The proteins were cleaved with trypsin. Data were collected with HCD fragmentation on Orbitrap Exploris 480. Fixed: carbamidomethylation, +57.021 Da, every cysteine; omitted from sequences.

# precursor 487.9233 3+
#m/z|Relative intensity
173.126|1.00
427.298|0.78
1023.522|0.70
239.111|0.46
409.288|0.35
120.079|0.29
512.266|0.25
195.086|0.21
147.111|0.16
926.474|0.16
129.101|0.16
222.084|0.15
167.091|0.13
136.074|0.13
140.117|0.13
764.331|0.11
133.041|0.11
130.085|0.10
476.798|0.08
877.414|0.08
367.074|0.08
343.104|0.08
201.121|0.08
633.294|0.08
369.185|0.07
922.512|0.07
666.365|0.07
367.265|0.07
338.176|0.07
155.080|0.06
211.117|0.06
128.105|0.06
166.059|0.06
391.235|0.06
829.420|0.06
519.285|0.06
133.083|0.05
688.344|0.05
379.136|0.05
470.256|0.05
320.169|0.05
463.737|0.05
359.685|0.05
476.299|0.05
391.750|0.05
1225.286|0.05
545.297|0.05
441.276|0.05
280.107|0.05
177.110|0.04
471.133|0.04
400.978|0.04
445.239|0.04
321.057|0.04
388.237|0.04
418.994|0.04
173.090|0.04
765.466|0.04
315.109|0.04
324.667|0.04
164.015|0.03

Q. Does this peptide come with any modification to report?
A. No, nothing to report.

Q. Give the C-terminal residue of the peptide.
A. Lysine, written K.

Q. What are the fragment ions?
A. y1 147.111; y3 391.235; y4 519.285; y5 666.365; y6 829.420; y7 926.474; y7^2 463.737; y8 1023.522; y8^2 512.266; b2 201.121; y1-18 129.101; y1-17 130.085; a2 173.126; int. TH-28 211.117; int. TH 239.111; int. PPYFQ 633.294; int. PPYFQM 764.331; immonium F 120.079; immonium Y 136.074

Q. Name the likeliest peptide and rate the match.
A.
1) TVTHPPYFQMIK: 99%

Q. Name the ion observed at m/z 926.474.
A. The annotation at m/z 926.474 is y7, which stands for the last 7 residues (PYFQMIK), charge 1+.

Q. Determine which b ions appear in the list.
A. b2.